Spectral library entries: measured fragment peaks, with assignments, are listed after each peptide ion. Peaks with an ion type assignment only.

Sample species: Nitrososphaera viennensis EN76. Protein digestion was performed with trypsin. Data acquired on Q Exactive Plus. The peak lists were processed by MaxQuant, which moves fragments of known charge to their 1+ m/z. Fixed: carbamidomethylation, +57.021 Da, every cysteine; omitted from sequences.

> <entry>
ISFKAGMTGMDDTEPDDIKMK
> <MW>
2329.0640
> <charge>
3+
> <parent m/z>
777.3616
846.4393: 100% [y7]
328.1136: 16% [internal PDD]
893.4587: 13% [b9]
406.2477: 11% [y3]
519.3329: 10% [y4]
201.1231: 9% [b2]
278.1529: 8% [y2]
569.2928: 7% [internal PDDIK]
975.4808: 6% [y8]
441.1986: 4% [internal PDDI]
1076.5229: 4% [y9]
749.3866: 4% [y6]
173.1286: 4% [a2]
634.3618: 4% [y5]
735.3810: 3% [b7]
276.1702: 3% [internal FK]
1191.5609: 3% [y10]
836.4327: 3% [b8]
332.1087: 3% [internal DDT]
1254.5399: 3% [b12]
957.4720: 3% [y8-H2O]
1306.5811: 2% [y11]
314.0995: 2% [internal DDT-H2O]
231.0982: 2% [internal TE]
231.0594: 2% [internal DD]
1139.5229: 2% [b11]
203.1023: 1% [internal TE-CO]
189.0697: 1% [internal GM]
Confidence: 99%

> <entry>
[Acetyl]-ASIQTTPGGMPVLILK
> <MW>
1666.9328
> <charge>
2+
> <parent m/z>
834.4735
1024.6222: 100% [y10]
314.1712: 47% [b3]
296.1601: 43% [b3-H2O]
525.2682: 22% [b5-H2O]
682.4868: 20% [y6]
626.3145: 20% [b6-H2O]
286.1761: 19% [a3]
212.1029: 17% [internal PGG]
260.1968: 17% [y2]
1125.6708: 16% [y11]
1226.7148: 15% [y12]
242.1497: 10% [internal IQ]
539.2646: 9% [internal PGGMPV]
201.0870: 9% [b2]
313.1508: 8% [internal TPGG]
329.1817: 8% [internal SIQ]
310.2127: 8% [internal PVL]
230.1135: 8% [internal QT]
423.2963: 8% [internal PVLI]
343.1435: 8% [internal PGGM]
173.1284: 8% [internal SI-CO]
147.1128: 7% [y1]
201.1234: 7% [internal SI]
486.3648: 6% [y4]
442.2296: 6% [b4]
1337.7604: 5% [y13-NH3]
1354.7802: 5% [y13]
543.2775: 4% [b5]
129.1026: 4% [y1-H2O]
927.5700: 4% [y9]
373.2811: 4% [y3]
512.8137: 3% [y10(2+)]
183.0767: 3% [b2-H2O]
536.3798: 3% [internal PVLIL]
130.0865: 3% [y1-NH3]
870.5542: 2% [y8]
424.2178: 2% [b4-H2O]
197.1284: 2% [internal PV]
Confidence: 99%